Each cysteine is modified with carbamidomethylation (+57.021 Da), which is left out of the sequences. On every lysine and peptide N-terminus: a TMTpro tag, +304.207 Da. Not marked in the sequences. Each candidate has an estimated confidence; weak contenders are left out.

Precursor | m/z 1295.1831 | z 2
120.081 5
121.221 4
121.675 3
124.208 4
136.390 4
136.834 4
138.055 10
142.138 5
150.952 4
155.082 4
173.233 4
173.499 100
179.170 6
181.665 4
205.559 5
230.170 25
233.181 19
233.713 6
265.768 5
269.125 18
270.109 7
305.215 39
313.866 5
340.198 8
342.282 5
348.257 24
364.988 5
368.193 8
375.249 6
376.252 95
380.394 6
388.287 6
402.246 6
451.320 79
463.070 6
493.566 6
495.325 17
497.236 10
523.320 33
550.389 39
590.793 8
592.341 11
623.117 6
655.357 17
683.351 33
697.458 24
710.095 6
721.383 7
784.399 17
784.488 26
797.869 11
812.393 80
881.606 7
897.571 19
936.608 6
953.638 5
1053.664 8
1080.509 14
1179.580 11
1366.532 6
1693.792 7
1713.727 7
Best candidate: AFCEPGNVENNGVLSFVK
Match confidence: almost certain
Molecular formula: C103[13C]14H183N25[15N]4O34S | Matched intensity: 63% | Backbone bonds with an ion: 12 of 17 | Organism: Rattus norvegicus | Precursor neutral mass: 2588.352 Da
Ion assignments:
120.081 5 imm(F)
121.221 4 unknown
121.675 3 unknown
124.208 4 unknown
136.390 4 unknown
136.834 4 unknown
138.055 10 unknown
142.138 5 unknown
150.952 4 unknown
155.082 4 int PG
173.233 4 unknown
173.499 100 unknown
179.170 6 unknown
181.665 4 unknown
205.559 5 unknown
230.170 25 unknown
233.181 19 unknown
233.713 6 unknown
265.768 5 unknown
269.125 18 int PGN
270.109 7 unknown
305.215 39 intact tag
313.866 5 unknown
340.198 8 unknown
342.282 5 unknown
348.257 24 a1+
364.988 5 unknown
368.193 8 int PGNV
375.249 6 unknown
376.252 95 b1+
380.394 6 unknown
388.287 6 unknown
402.246 6 unknown
451.320 79 y1+
463.070 6 unknown
493.566 6 unknown
495.325 17 a2+
497.236 10 int PGNVE
523.320 33 b2+
550.389 39 y2+
590.793 8 unknown
592.341 11 unknown
623.117 6 unknown
655.357 17 a3+
683.351 33 b3+
697.458 24 y3+
710.095 6 unknown
721.383 7 unknown
784.399 17 a4+
784.488 26 y4+
797.869 11 unknown
812.393 80 b4+
881.606 7 unknown
897.571 19 y5+
936.608 6 unknown
953.638 5 unknown
1053.664 8 y7+
1080.509 14 b7+
1179.580 11 b8+
1366.532 6 unknown
1693.792 7 unknown
1713.727 7 unknown

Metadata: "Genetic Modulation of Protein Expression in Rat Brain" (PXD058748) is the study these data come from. This one is from Rattus norvegicus. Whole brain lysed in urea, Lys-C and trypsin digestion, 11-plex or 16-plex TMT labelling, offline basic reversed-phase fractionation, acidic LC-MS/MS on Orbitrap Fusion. The sample was digested using trypsin. Fragmentation by HCD; spectra measured on Orbitrap Fusion.